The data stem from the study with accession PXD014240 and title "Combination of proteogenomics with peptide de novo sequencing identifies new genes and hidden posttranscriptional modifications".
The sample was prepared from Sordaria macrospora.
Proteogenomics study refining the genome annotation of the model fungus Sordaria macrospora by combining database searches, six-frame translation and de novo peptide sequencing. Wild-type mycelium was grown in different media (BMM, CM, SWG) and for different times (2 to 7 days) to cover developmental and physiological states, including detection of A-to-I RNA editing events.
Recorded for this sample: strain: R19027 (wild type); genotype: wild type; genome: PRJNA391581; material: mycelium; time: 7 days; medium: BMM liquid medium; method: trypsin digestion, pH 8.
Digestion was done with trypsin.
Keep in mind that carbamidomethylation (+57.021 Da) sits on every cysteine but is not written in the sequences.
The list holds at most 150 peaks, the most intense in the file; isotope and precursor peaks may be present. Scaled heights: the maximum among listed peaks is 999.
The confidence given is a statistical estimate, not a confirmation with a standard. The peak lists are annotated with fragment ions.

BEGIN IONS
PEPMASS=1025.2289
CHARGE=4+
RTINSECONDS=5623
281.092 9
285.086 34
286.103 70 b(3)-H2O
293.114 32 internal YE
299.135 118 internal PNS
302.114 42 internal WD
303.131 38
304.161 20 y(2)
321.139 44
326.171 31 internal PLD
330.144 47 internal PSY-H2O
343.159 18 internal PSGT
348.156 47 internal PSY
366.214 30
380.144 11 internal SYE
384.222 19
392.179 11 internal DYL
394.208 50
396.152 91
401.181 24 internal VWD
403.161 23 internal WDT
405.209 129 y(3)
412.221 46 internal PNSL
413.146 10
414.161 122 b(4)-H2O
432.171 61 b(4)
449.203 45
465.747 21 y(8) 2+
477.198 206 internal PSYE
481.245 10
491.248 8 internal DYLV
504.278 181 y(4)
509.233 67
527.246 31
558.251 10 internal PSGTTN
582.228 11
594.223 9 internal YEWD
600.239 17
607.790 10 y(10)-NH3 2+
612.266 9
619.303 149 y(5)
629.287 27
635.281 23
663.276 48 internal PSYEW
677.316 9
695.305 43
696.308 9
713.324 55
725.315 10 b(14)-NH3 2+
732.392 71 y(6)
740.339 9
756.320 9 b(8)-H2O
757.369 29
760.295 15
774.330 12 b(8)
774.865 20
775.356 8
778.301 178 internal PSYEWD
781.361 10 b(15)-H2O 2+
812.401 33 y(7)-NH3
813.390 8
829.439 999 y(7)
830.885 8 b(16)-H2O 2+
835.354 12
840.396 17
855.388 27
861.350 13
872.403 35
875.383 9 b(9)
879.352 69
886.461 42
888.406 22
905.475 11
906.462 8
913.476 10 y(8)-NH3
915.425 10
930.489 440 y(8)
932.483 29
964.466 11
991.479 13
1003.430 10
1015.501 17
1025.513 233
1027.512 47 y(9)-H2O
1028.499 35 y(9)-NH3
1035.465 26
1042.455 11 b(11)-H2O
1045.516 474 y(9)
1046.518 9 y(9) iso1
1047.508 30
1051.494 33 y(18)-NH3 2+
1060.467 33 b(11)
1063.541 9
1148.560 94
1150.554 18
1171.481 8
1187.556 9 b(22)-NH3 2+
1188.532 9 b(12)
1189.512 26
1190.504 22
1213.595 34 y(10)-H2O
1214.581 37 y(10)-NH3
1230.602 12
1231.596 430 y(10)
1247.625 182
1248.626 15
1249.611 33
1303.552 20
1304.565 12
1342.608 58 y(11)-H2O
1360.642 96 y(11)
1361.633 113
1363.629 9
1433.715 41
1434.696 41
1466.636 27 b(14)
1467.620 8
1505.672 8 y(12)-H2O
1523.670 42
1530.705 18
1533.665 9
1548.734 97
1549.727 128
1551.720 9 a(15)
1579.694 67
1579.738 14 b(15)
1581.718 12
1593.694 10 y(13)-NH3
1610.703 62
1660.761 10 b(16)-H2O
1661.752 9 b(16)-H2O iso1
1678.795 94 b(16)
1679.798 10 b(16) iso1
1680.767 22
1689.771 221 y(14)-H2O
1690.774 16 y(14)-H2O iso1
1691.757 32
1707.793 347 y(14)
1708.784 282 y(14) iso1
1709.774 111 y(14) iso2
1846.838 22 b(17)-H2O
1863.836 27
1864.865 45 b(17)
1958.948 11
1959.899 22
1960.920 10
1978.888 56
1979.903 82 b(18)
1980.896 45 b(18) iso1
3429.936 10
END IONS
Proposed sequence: DTSQPSGTTNAKDYLVWDPNSLPSYEWDTPLDVTER, high
Mods: none | Chemical formula: C180H265N45O65 | Theoretical neutral mass: 4096.8814 Da | Mass error: +1.2 ppm | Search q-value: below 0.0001 | Organism: Sordaria macrospora | Order taken from the database: D1-Q4, P5-T8, N10-A11, D13-Y14, P19-L22, P23-Y25, E35-R36